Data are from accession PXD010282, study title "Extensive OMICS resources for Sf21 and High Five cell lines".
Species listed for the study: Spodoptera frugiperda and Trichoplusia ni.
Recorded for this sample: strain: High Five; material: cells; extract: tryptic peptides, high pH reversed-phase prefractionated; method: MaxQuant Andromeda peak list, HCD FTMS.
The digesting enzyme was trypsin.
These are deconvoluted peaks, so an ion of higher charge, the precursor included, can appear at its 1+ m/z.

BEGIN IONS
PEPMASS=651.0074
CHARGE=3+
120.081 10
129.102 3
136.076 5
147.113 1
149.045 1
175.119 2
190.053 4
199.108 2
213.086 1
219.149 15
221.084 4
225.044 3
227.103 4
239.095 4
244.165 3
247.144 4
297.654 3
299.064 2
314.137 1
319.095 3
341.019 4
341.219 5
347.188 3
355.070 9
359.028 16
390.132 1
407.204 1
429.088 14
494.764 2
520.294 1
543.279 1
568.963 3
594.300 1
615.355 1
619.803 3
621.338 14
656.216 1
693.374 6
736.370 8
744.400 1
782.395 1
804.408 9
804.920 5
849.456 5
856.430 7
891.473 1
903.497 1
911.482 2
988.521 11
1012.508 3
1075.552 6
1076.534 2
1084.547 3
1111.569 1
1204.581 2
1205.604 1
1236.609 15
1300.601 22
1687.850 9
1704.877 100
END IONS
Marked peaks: imm. F 120.08; imm. Y 136.08; y(1) 175.12; a(2) 219.15; b(2) 247.14; y(3) 407.20; y(4) 520.29; b(9)-NH3^2+ 543.28; y(14)^3+ 568.96; PPRNE internal 594.30; y(5) 621.34; b(6)-H2O 693.37; y(6) 736.37; y(13)^2+ 804.41; y(7) 849.46; y(8) 1012.51; b(9)-H2O 1084.55; y(9) 1111.57; y(14)-NH3 1687.85; y(14) 1704.88
Proposed sequence: FVPPRNEVYLDTLTMR, probability 0.99
Mods: none; Calculated mass: 1950.0033 Da; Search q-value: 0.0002; Source protein: T-cell immunomodulatory protein (LOC113504624, A0A7E5WQ04); Order not shown by the fragments: F1-V2, P4-E7, T14-M15